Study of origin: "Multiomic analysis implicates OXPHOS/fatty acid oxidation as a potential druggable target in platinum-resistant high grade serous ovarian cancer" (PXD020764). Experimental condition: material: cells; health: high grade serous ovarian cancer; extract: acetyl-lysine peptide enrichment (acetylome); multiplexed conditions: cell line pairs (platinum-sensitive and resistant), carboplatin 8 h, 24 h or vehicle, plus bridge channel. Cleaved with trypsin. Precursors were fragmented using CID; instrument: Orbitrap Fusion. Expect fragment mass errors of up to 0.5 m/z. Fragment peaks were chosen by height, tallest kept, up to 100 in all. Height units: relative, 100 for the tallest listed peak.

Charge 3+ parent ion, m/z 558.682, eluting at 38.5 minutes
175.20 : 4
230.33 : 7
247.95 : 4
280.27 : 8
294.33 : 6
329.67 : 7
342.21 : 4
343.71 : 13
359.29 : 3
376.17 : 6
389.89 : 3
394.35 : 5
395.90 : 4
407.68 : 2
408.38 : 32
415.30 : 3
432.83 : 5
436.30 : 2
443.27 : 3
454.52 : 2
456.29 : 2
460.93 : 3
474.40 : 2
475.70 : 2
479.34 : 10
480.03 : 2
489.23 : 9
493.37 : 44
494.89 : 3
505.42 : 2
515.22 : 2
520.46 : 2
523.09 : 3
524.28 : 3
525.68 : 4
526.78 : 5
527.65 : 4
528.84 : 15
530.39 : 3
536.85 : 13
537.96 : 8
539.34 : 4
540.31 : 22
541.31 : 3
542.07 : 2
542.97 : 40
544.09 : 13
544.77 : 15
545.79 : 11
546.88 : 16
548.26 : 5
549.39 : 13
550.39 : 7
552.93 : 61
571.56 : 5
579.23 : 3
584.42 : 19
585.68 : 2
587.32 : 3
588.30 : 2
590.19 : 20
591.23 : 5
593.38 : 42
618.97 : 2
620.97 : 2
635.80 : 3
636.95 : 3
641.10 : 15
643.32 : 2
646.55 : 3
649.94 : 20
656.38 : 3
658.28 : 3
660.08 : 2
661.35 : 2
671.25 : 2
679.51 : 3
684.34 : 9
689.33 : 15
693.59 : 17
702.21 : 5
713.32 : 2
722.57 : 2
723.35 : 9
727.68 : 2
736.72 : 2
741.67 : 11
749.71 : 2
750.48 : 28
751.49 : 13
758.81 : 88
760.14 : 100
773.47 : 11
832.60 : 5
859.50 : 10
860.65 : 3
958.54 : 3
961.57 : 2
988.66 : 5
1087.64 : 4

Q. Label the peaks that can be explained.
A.
- 175.20: y1
- 376.17: y3
- 489.23: y4
- 590.19: y5
- 689.33: y6
- 859.50: y7
- 988.66: y8
- 1087.64: y9
- 544.77: y9^2
- 587.32: b1
- 343.71: b2^2
- 408.38: b3^2
- 493.37: b4^2
- 542.97: b5^2
- 593.38: b6^2
- 649.94: b7^2
- 693.59: b8^2
- 750.48: b9^2
- 584.42: b6-H2O^2
- 641.10: b7-H2O^2
- 684.34: b8-H2O^2
- 741.67: b9-H2O^2
- 552.93: precursor-H2O^3
- 591.23: y5+i
- 860.65: y7+i

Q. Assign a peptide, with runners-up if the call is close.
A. [+229.1629]-K[+229.1629]VEK[+42.0106]VTISNR, very strong

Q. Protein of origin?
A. Heat shock protein HSP 90-beta (HSP90AB1, P08238), residues 574 to 583; the same sequence is also encoded elsewhere (other genes: 1).